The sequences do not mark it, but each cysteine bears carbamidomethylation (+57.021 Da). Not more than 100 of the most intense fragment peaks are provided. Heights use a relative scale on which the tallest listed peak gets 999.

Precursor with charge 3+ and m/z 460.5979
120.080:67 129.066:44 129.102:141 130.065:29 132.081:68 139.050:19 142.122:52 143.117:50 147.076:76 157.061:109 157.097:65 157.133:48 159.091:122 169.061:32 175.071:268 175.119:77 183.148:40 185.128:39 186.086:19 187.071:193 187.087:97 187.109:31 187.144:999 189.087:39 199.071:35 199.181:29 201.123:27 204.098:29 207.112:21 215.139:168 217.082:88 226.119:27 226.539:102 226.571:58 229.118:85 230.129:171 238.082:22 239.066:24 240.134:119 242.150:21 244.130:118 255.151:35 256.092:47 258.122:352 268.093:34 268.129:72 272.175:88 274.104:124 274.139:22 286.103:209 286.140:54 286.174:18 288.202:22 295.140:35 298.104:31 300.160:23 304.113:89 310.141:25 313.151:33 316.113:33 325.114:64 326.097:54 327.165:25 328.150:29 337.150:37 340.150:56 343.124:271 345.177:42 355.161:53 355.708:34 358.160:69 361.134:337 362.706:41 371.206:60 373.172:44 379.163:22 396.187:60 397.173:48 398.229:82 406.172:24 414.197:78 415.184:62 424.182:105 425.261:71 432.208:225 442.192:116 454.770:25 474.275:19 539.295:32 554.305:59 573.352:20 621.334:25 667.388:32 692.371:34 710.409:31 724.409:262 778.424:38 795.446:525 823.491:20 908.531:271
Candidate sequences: {"TIAWIAGLEHIR": "99%"}
Modified residues: none | Formula: C64H102N18O16 | Calculated mass: 1378.7721 Da | Precursor error: -0.2 ppm | Intensity explained: 34% | Backbone bonds with an ion: 10 of 11 | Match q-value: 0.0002 | Source protein: Asparagine--tRNA ligase (asnS, A0ABX5QS12) | Location: 407-418 | Organism: Fervidobacterium changbaicum | Order not fixed by the main ion series: T1-I2
Identified fragments: 159.091 W immonium; 175.119 y1; 187.144 a2; 215.139 b2; 242.150 internal IAG; 286.174 b3; 288.202 y2; 362.706 y6²⁺; 371.206 internal IAW; 398.229 y7²⁺; 425.261 y3; 454.770 y8²⁺; 539.295 y9-NH3²⁺; 554.305 y4; 667.388 y5; 724.409 y6; 778.424 y7-NH3; 795.446 y7; 908.531 y8

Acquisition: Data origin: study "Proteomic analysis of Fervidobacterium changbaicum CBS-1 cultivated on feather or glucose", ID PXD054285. Species of origin: Fervidobacterium changbaicum. Proteolysis: trypsin. Measured on Orbitrap Exploris 480.